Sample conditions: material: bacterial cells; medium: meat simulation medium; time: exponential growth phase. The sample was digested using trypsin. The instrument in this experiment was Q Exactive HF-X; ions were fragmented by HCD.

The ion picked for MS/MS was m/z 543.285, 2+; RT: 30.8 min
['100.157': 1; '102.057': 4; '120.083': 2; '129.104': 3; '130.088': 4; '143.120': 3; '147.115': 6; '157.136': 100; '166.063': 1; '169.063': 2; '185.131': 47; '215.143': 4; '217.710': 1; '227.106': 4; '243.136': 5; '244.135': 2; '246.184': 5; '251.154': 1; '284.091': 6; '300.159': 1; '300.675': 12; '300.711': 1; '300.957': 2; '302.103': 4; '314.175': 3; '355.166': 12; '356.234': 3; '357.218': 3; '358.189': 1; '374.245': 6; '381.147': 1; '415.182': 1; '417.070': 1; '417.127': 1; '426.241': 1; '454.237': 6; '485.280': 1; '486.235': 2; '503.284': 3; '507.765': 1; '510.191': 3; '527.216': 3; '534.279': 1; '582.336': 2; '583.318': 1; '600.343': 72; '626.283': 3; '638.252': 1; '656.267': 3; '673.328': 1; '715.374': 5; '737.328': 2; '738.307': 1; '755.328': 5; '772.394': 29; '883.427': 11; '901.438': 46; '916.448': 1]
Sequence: ALEGDPEQVK
How sure: confident, 99%
Calculated mass: 1084.5401 Da | Cleavages seen: 9 of 9 | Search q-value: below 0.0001 | Observed mass: 1084.555 Da | Order not fixed by the main ion series: none
Peaks accounted for: a2 = 157.136; y5 = 600.343; b2 = 185.131; y8 = 901.438; y7 = 772.394; y5++ = 300.675; PEQ internal = 355.166; y8-H2O = 883.427; y1 = 147.115; y3 = 374.245; EGD-H2O internal = 284.091; PEQV internal = 454.237; y6 = 715.374; LE internal = 243.136; y2 = 246.184; LE-CO internal = 215.143; immonium E = 102.057; PE internal = 227.106; y1-NH3 = 130.088; EGD internal = 302.103; b3 = 314.175; y1-H2O = 129.104; y3-NH3 = 357.218; y4 = 503.284; y3-H2O = 356.234; y5-H2O = 582.336; y5-NH3 = 583.318; y9++ = 507.765; LEG internal = 300.159; y6++ = 358.189; precursor-H2O++ = 534.279; y4-H2O = 485.280